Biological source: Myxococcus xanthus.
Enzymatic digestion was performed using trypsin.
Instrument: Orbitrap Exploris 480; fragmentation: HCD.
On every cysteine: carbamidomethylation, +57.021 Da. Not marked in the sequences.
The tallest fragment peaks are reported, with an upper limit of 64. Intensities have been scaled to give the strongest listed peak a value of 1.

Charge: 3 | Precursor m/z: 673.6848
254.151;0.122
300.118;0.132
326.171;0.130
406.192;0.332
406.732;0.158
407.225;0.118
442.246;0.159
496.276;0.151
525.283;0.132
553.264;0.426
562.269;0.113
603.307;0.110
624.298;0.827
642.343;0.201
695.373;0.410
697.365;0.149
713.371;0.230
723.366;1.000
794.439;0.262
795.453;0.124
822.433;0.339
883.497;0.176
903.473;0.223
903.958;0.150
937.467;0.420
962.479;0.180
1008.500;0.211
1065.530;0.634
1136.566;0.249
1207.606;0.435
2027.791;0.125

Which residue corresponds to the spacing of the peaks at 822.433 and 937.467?
The difference is 115.034, which corresponds to aspartate (D), residue mass 115.027.

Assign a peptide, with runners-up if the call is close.
ELTVAQAVAAGADVVAFSGDK (confidence 0.99)

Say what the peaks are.
326.171 b(3)-H2O, 406.192 y(4), 496.276 b(5)-H2O, 553.264 y(5), 624.298 y(6), 642.343 b(6), 695.373 b(7)-H2O, 713.371 b(7), 723.366 y(7), 794.439 b(8)-H2O, 822.433 y(8), 883.497 b(9), 937.467 y(9), 1008.500 y(10), 1065.530 y(11), 1136.566 y(12), 1207.606 y(13)